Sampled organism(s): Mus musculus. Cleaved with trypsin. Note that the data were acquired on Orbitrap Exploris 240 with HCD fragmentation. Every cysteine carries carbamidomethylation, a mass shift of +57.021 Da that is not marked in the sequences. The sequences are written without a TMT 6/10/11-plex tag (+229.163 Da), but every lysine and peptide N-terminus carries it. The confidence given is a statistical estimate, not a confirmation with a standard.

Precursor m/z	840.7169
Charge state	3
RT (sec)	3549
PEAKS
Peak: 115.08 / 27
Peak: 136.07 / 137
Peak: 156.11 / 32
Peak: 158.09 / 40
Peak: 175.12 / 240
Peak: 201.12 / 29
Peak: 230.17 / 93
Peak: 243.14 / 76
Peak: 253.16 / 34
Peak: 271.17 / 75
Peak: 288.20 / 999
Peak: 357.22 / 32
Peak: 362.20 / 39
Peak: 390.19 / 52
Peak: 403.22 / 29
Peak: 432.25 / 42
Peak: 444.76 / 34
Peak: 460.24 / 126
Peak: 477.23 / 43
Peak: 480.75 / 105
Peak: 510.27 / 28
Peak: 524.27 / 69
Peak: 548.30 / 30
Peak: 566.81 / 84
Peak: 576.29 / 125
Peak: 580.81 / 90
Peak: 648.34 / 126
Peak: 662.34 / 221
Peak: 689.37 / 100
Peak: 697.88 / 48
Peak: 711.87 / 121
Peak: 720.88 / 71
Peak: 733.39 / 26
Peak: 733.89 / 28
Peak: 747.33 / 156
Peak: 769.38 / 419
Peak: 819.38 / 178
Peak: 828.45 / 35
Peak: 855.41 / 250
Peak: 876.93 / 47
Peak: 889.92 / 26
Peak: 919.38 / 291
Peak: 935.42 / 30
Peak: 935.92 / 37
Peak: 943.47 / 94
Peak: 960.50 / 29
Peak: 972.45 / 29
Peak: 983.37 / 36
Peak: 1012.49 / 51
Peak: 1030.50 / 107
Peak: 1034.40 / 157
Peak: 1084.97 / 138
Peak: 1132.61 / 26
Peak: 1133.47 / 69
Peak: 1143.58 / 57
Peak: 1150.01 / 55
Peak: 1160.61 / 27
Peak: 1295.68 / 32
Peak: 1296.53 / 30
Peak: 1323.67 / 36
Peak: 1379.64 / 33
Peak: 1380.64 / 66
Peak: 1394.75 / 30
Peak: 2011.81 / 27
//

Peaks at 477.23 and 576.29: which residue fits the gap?
The spacing comes out at 99.06. That corresponds to valine (V), residue mass 99.07.

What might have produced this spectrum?
CSVIRDSLYVDGDCTM[Oxidation]DIR (very high, 99%)

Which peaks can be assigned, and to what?
175.12 is y1, 288.20 is y2, 403.22 is y3, 983.37 is y8, 390.19 is b1, 477.23 is b2, 576.29 is b3, 689.37 is b4, 960.50 is b6, 480.75 is b6 2+, 524.27 is b7 2+, 1160.61 is b8, 580.81 is b8 2+, 1323.67 is b9, 662.34 is b9 2+, 711.87 is b10 2+, 769.38 is b11 2+, 855.41 is b13 2+, 935.42 is b14 2+, 158.09 is y1-NH3, 271.17 is y2-NH3, 747.33 is y6-CH4SO, 919.38 is y8-CH4SO, 1034.40 is y9-CH4SO, 1133.47 is y10-CH4SO, 1296.53 is y11-CH4SO, 828.45 is b5-NH3, 943.47 is b6-NH3, 1030.50 is b7-NH3, 1143.58 is b8-NH3, 362.20 is a1, 548.30 is a3, 1132.61 is a8, 1295.68 is a9, 819.38 is precursor-CH4SO 3+, 201.12 is internal-SL, 136.07 is imm. Y, 230.17 is whole tag, 935.92 is b14 2+ M+1

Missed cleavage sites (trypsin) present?
No cut occurred after R5, so the count is 1.

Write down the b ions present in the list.
b1, b2, b3, b4, b6, b7, b8, b9, b10, b11, b13 and b14.